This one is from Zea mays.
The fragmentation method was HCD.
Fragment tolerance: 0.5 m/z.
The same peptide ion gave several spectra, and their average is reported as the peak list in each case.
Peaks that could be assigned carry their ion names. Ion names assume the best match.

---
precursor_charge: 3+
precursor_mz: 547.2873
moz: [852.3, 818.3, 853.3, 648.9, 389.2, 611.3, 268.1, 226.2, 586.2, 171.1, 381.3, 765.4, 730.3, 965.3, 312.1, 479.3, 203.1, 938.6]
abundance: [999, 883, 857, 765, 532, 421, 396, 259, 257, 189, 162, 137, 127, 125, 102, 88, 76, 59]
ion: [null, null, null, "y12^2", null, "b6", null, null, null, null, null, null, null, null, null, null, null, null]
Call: TNKPGILSM[Oxidation]DVHPSK
Assignment confidence: 60%
Runners-up: none of these (40%)